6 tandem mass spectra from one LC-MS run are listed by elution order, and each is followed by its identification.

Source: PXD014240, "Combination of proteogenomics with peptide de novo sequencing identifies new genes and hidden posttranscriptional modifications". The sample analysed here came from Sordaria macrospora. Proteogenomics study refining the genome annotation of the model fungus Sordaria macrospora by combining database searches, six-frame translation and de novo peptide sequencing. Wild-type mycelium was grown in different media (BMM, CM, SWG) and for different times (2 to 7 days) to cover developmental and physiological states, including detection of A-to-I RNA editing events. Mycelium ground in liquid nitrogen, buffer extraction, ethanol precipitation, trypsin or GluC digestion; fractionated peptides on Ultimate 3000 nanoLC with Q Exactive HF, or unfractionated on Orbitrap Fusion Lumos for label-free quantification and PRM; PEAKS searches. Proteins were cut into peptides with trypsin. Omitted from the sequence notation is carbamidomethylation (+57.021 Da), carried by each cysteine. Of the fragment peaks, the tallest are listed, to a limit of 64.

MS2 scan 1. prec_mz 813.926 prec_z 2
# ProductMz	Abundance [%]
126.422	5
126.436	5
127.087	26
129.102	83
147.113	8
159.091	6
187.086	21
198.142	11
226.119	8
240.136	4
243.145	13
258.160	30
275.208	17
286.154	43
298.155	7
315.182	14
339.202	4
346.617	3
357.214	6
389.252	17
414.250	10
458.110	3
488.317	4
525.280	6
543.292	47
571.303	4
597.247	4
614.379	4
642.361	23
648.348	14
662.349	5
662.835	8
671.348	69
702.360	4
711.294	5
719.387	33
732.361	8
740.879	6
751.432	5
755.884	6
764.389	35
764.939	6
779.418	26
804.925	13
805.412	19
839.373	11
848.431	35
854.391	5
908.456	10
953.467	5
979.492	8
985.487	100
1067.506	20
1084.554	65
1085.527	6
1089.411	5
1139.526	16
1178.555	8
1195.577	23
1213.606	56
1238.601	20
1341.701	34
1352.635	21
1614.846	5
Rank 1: VWKEVHEACVNKK
Assignment confidence: 99%
Calculated monoisotopic mass: 1625.8348 Da; Explained intensity: 84%; Bonds covered: 12 of 12
Fragment ions: 129.102 y1-H2O, 147.113 y1, 159.091 immonium W, 243.145 int(NK), 258.160 a2, 275.208 y2, 286.154 b2, 315.182 int(WK), 339.202 int(KEV-H2O), 357.214 int(KEV), 389.252 y3, 414.250 b3, 488.317 y4, 525.280 b4-H2O, 543.292 b4, 642.361 b5, 648.348 y5, 662.349 y11-H2O 2+, 662.835 y11-NH3 2+, 671.348 y11 2+, 702.360 y6-NH3, 719.387 y6, 732.361 b12-NH3 2+, 740.879 b12 2+, 755.884 y12-NH3 2+, 764.389 y12 2+, 779.418 b6, 804.925 prec-H2O 2+, 805.412 prec-NH3 2+, 848.431 y7, 908.456 b7, 979.492 b8, 985.487 y8, 1084.554 y9, 1139.526 b9, 1195.577 y10-H2O, 1213.606 y10, 1238.601 b10, 1341.701 y11, 1352.635 b11

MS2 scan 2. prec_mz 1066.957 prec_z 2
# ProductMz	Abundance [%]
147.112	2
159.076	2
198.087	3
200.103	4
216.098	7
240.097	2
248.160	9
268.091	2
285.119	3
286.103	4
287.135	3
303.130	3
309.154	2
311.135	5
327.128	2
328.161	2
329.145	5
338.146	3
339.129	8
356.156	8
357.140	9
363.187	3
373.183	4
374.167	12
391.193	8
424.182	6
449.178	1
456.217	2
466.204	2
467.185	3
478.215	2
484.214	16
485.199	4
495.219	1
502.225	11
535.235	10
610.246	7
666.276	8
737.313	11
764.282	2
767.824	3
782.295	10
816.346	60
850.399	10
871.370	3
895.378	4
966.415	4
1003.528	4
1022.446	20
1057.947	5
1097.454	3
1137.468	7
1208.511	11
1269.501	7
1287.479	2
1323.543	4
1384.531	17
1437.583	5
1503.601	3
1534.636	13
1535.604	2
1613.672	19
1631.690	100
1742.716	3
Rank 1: QSSAQPPNDADGDIAMGDDTK
Assignment confidence: 99%
Calculated monoisotopic mass: 2131.8964 Da; Explained intensity: 80%; Bonds covered: 18 of 20
Fragment ions: 147.112 y1, 159.076 int(SA), 198.087 b2-H2O, 200.103 int(AQ), 216.098 b2, 248.160 y2, 285.119 b3-H2O, 286.103 b3-NH3, 287.135 int(SAQ), 303.130 b3, 309.154 int(PPN), 327.128 int(PND), 356.156 b4-H2O, 357.140 b4-NH3, 363.187 y3, 374.167 b4, 424.182 int(PPND), 478.215 y4, 484.214 b5-H2O, 485.199 b5-NH3, 495.219 int(PPNDA), 502.225 b5, 535.235 y5, 610.246 int(PPNDAD), 666.276 y6, 737.313 y7, 767.824 y15 2+, 816.346 y16 2+, 850.399 y8, 871.370 y17-H2O 2+, 1022.446 y10, 1057.947 prec-H2O 2+, 1137.468 y11, 1208.511 y12, 1323.543 y13, 1437.583 y14, 1534.636 y15, 1613.672 y16-H2O, 1631.690 y16, 1742.716 y17-NH3

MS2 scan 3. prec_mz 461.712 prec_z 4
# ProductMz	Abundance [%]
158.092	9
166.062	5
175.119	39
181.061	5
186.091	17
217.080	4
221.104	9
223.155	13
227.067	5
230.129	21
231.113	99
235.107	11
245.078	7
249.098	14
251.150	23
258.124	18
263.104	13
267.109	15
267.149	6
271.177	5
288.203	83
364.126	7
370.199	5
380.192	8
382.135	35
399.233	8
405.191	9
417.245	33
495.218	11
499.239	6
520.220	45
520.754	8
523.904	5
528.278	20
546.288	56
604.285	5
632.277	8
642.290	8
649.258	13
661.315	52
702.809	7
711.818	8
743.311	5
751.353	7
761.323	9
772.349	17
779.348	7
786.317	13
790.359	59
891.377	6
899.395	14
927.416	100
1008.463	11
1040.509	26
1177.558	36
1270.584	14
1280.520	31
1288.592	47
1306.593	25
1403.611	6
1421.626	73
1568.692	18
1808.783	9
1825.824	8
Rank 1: QFFDEHLHEDEEIR
Assignment confidence: 99%
Calculated monoisotopic mass: 1842.8173 Da; Explained intensity: 75%; Bonds covered: 12 of 13
Fragment ions: 158.092 y1-NH3, 175.119 y1, 217.080 int(DE-CO), 223.155 int(HL-CO), 227.067 int(DE-H2O), 235.107 int(FD-CO), 245.078 int(DE), 249.098 int(EH-H2O), 251.150 int(HL), 258.124 b2-H2O, 263.104 int(FD), 267.109 int(EH), 271.177 y2-NH3, 288.203 y2, 364.126 int(DEH-H2O), 380.192 int(EHL), 382.135 int(DEH), 399.233 y3-H2O, 405.191 b3-H2O, 417.245 y3, 495.218 int(DEHL), 520.220 b4-H2O, 520.754 y8 2+, 528.278 y4-H2O, 546.288 y4, 649.258 b5-H2O, 661.315 y5, 702.809 y11-NH3 2+, 772.349 y6-H2O, 786.317 b6-H2O, 790.359 y6, 927.416 y7, 1040.509 y8, 1177.558 y9, 1288.592 y10-H2O, 1306.593 y10, 1403.611 y11-H2O, 1421.626 y11, 1568.692 y12

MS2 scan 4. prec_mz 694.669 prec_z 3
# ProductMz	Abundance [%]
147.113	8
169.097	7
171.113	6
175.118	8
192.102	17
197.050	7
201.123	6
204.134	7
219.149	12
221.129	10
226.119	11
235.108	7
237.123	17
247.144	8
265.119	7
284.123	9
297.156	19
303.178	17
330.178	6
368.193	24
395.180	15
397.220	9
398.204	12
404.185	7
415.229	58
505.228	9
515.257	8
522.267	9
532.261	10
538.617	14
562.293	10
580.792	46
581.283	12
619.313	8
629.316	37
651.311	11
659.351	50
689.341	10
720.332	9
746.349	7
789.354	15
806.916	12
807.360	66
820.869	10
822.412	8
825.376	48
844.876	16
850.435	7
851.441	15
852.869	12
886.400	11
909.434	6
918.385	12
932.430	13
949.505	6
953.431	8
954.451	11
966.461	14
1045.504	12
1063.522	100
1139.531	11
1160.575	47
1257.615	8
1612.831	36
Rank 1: APQAPGESSPPPGSYPFPNGK
Assignment confidence: 99%
Calculated monoisotopic mass: 2080.9854 Da; Explained intensity: 62%; Bonds covered: 16 of 20
Fragment ions: 147.113 y1, 169.097 b2, 204.134 y2, 226.119 int(PQ), 284.123 int(PGE), 297.156 b3, 330.178 y6 2+, 368.193 b4, 397.220 y4-H2O, 398.204 y4-NH3, 415.229 y4, 522.267 b6, 532.261 y10 2+, 562.293 y5, 580.792 y11 2+, 629.316 y12 2+, 651.311 b7, 659.351 y6, 720.332 b8-H2O, 807.360 b9-H2O, 822.412 y7, 825.376 b9, 909.434 y8, 966.461 y9, 1045.504 y10-H2O, 1063.522 y10, 1160.575 y11, 1257.615 y12

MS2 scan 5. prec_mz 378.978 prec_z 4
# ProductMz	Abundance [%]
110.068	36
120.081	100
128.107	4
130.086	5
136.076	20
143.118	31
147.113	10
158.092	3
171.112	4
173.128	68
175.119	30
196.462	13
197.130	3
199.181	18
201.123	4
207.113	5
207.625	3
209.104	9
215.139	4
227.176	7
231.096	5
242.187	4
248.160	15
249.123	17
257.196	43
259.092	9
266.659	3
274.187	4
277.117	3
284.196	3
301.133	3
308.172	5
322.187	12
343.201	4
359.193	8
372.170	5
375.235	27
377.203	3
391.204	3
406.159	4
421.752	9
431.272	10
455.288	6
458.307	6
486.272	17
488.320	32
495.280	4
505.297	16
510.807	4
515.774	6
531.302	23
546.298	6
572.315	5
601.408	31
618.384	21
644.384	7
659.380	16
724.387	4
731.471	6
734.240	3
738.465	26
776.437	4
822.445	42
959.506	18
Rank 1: LKAYEGLHLLTVR
Assignment confidence: 99%
Calculated monoisotopic mass: 1511.8824 Da; Explained intensity: 21%; Bonds covered: 7 of 12
Fragment ions: 136.076 immonium Y, 158.092 y1-NH3, 175.119 y1, 242.187 b2, 274.187 y2, 308.172 int(GLH), 375.235 y3, 488.320 y4, 601.408 y5, 738.465 y6
Probably mixed in: SIGLIAHYLDQKR, charge 4, m/z 379.22; its peaks: 201.123 b2, 431.272 y3, 546.298 y4, 659.380 y5, 822.445 y6, 959.506 y7

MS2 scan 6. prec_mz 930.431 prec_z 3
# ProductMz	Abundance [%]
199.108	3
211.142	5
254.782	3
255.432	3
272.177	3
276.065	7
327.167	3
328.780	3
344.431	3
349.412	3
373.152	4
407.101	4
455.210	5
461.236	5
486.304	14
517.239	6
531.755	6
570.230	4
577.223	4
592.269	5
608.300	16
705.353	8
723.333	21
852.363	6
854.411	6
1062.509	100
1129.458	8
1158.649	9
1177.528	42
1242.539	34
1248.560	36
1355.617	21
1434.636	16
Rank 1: EPPTQGLMCDILWADPLEDFGQEK
Assignment confidence: 90%
Calculated monoisotopic mass: 2788.2724 Da; Explained intensity: 85%; Bonds covered: 11 of 23
Fragment ions: 199.108 a2, 211.142 int(PL), 276.065 int(CD), 407.101 int(MCD), 455.210 int(DPLE), 461.236 y4, 531.755 y9 2+, 592.269 b6-H2O, 608.300 y5, 705.353 b7-H2O, 723.333 y6, 852.363 y7, 854.411 b8, 1062.509 y9, 1129.458 b10, 1177.528 y10, 1242.539 b11, 1248.560 y11, 1355.617 b12, 1434.636 y12